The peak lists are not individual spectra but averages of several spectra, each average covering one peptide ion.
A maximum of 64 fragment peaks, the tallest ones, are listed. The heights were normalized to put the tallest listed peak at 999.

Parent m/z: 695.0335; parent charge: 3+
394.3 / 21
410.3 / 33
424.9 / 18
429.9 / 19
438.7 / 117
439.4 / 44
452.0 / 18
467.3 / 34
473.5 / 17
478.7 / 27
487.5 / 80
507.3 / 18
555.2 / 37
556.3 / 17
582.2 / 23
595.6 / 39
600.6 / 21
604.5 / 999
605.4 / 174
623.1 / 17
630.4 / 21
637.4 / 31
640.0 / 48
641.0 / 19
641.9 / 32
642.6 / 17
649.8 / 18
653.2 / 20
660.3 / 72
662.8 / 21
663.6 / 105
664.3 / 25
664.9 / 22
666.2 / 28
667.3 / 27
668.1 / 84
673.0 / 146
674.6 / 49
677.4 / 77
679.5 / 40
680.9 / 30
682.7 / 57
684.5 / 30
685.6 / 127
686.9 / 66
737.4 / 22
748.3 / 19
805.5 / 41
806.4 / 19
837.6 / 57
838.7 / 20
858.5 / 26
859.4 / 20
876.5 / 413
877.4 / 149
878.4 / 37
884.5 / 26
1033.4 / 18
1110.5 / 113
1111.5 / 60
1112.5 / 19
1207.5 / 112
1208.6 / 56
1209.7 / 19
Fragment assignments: 737.4 y6, 884.5 y7, 1110.5 y9, 1207.5 y10, 640.0 y11 2+, 837.6 y15 2+, 410.3 b4, 805.5 b8, 876.5 b9, 438.7 b9 2+, 487.5 b10 2+, 858.5 b9-H2O, 604.5 y10 2+ or b6, 806.4 b8 isotope, 877.4 b9 isotope, 1111.5 y9 isotope, 1208.6 y10 isotope
Peptide call: KPIAPPSNAPPEFNTDFIK - 0.99
Mods: none
Matched intensity: 56%
Backbone bonds with an ion: 6 of 18
From protein: Probable RNA exonuclease C9B6.11c (SPBC9B6.11c, Q9Y7M8)
Protein's organism: Schizosaccharomyces pombe
Order not shown by the fragments: K1-A4, P5-N8, P11-E12, N14-K19

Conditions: The specimen is from Schizosaccharomyces pombe. Spectra were acquired by CID fragmentation. Fragment m/z values are accurate only to about 0.5.